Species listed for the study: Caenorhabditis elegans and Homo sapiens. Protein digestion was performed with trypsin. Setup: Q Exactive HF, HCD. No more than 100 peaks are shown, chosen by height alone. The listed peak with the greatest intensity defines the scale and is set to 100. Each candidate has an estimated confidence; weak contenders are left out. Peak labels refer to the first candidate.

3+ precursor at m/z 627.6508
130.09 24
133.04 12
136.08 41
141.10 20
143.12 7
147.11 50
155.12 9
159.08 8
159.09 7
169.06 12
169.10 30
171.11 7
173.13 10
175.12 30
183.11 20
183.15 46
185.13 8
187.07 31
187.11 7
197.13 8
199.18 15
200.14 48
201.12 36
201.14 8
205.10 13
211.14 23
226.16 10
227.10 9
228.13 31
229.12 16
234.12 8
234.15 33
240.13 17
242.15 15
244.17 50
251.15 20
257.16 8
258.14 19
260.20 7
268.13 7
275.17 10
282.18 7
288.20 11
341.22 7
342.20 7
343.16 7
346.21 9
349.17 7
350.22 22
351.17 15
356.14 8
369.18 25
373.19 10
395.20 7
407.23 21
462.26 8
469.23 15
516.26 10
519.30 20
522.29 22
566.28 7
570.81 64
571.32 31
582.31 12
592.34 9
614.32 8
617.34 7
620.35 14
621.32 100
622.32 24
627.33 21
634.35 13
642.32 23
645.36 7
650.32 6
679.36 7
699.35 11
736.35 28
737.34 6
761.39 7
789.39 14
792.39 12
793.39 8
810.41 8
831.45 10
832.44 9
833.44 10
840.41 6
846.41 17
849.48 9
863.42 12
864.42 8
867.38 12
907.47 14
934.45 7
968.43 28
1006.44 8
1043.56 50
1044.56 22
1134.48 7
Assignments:
y1-NH3 130.09
imm C(cam) 133.04
imm Y 136.08
y1 147.11
a2 201.12
y2-H2O 226.16
b2 229.12
y2 244.17
internal IQV 341.22
b6++ 395.20
y3 407.23
a5 614.32
y5-NH3 617.34
y5 634.35
b5 642.32
a6 761.39
b6 789.39
b7 846.41
b8 1006.44
b9 1134.48
Potential peptides: {"DIREQFGC(cam)QIQVYPK": "99%"}
Mods: carbamidomethylation on C8
Chemical formula: C83H129N23O25S
Calculated mass: 1879.9251 Da
Error: +2.9 ppm
Bonds covered: 10 of 14
Protein match: K Homology domain-containing protein (nova-1, A0A4V0ILI5)
Precursor neutral mass: 1879.931 Da
Residues whose order the peaks leave open: D1-I2, R3-Q5, Q11-V12